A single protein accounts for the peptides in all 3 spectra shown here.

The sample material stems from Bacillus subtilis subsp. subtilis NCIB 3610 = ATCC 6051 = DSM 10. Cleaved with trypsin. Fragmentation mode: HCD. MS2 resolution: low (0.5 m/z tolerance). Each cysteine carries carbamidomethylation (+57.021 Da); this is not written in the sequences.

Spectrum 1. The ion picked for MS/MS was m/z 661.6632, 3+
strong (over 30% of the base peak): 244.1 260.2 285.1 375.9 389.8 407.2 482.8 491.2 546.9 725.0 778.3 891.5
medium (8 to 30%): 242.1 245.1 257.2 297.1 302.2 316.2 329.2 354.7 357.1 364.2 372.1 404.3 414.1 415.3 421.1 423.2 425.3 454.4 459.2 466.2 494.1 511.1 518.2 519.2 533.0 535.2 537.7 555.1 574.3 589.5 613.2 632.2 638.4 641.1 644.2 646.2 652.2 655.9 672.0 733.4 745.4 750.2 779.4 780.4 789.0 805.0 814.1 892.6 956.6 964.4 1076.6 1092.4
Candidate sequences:
#1 AGDLHFHEGQIDQQFLK, very strong
Interpreted peaks: 260.2 [y2], 407.2 [y3], 535.2 [y4], 891.5 [y7], 1076.6 [y9], 672.0 [y11(2+)], 745.4 [y12(2+)], 814.1 [y13(2+)], 956.6 [y16(2+)], 244.1 [b3], 357.1 [b4], 454.4 [b8(2+)], 964.4 [b9], 482.8 [b9(2+)], 1092.4 [b10], 546.9 [b10(2+)], 725.0 [b13(2+)], 789.0 [b14(2+)], 242.1 [y2-H2O], 518.2 [y4-NH3], 466.2 [a5], 389.8 [b7(2+) or y6(2+)], 778.3 [b7 or y6], 655.9 [precursor-H2O(3+)], 892.6 [y7 isotope]

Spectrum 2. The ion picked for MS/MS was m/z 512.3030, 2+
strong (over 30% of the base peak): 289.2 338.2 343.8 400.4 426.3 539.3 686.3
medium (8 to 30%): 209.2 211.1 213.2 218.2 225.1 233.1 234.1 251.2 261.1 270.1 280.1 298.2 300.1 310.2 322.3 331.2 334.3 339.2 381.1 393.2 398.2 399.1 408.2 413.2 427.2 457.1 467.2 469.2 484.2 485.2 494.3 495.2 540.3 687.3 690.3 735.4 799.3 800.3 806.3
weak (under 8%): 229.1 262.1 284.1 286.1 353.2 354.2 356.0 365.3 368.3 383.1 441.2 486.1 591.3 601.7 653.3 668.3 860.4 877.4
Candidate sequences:
#1 [-17.0265]-QILFIHAAK, very strong
Interpreted peaks: 218.2 [y2], 289.2 [y3], 426.3 [y4], 539.3 [y5], 270.1 [y5(2+)], 686.3 [y6], 343.8 [y6(2+)], 799.3 [y7], 400.4 [y7(2+)], 225.1 [b2], 338.2 [b3], 485.2 [b4], 735.4 [b6], 806.3 [b7], 877.4 [b8], 668.3 [y6-H2O], 467.2 [b4-H2O], 860.4 [b8-NH3], 310.2 [a3], 427.2 [y4 isotope], 486.1 [b4 isotope], 540.3 [y5 isotope], 687.3 [y6 isotope], 800.3 [y7 isotope]

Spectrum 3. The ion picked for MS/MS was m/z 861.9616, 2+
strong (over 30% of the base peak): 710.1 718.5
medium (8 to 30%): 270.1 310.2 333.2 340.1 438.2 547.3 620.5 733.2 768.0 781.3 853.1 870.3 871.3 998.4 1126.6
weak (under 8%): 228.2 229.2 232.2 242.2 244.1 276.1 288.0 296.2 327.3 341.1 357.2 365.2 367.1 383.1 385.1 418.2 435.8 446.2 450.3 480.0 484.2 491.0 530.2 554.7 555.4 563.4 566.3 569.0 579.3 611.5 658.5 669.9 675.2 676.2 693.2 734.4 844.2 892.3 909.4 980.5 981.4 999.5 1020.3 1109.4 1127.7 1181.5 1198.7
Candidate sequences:
#1 STVPVLQQHGETITGR, very strong
Interpreted peaks: 232.2 [y2], 333.2 [y3], 446.2 [y4], 547.3 [y5], 733.2 [y7], 870.3 [y8], 998.4 [y9], 1126.6 [y10], 620.5 [y11(2+)], 669.9 [y12(2+)], 718.5 [y13(2+)], 768.0 [y14(2+)], 288.0 [b3], 385.1 [b4], 484.2 [b5], 530.2 [y5-NH3], 980.5 [y9-H2O], 981.4 [y9-NH3], 1109.4 [y10-NH3], 270.1 [b3-H2O], 367.1 [b4-H2O], 579.3 [b6-H2O], 357.2 [a4], 853.1 [precursor-H2O(2+)], 734.4 [y7 isotope], 871.3 [y8 isotope], 999.5 [y9 isotope], 1127.7 [y10 isotope]

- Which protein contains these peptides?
  Flavohemoprotein (hmp, P49852).

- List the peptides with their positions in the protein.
  STVPVLQQHGETITGR (12-27), QILFIHAAK (289-297), AGDLHFHEGQIDQQFLK (332-348).

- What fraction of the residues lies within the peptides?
  The coverage comes to 42 of 399 residues, or 11%.